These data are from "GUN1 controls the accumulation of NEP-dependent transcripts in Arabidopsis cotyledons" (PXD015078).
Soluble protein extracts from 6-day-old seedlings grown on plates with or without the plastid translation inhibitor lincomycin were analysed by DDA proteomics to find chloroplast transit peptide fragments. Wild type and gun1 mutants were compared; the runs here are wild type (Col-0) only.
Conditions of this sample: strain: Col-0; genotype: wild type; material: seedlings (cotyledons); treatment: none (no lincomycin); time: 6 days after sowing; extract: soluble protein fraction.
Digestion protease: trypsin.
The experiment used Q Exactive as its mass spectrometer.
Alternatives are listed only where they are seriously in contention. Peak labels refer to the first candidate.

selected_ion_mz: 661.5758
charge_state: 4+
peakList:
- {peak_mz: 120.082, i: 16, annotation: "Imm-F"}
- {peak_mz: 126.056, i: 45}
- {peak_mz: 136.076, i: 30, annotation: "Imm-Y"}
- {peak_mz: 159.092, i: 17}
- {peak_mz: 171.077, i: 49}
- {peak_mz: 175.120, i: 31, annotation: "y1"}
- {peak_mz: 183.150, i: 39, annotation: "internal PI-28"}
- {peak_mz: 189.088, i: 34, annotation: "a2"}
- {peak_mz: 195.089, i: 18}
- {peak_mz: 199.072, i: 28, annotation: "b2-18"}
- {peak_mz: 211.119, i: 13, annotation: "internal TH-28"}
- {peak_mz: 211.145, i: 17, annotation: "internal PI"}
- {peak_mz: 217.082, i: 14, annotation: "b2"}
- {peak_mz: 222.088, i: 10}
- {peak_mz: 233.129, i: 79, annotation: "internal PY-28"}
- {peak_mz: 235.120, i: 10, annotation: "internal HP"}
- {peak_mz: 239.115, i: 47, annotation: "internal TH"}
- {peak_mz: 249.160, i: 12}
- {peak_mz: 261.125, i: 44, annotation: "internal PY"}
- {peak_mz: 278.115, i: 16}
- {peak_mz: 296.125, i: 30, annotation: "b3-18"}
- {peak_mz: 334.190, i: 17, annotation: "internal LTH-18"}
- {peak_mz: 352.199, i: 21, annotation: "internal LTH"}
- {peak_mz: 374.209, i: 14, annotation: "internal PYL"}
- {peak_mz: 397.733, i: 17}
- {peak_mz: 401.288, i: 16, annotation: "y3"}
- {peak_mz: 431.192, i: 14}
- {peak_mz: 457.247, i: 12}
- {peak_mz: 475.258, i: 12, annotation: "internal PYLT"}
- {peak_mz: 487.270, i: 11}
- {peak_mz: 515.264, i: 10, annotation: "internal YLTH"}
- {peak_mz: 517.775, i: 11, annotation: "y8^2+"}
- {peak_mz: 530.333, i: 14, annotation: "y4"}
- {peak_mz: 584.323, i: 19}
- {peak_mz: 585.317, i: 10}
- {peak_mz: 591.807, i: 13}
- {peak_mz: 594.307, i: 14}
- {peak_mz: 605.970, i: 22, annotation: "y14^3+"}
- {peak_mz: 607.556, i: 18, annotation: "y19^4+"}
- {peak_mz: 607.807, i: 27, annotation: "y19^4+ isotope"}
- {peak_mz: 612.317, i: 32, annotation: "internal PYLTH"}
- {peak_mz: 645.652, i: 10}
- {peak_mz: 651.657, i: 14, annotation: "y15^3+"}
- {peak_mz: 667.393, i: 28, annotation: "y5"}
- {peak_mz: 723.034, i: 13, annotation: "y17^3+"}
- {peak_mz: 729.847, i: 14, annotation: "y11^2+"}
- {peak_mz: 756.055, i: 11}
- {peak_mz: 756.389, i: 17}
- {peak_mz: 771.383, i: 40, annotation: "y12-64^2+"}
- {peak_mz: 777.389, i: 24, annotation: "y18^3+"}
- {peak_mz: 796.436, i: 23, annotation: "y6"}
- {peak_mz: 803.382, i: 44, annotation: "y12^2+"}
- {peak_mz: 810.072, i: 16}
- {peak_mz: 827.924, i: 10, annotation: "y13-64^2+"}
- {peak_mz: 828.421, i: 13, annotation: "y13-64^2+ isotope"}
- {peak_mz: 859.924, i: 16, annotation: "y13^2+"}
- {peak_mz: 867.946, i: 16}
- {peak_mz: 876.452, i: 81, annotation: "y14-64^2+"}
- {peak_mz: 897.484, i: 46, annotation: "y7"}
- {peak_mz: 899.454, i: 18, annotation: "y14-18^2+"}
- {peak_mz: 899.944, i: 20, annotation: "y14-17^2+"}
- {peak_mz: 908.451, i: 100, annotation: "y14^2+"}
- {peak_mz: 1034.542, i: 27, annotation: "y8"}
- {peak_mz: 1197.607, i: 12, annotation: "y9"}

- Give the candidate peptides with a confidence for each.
  ESPYLTHPIFNM(ox)YHTEHELLR (99%)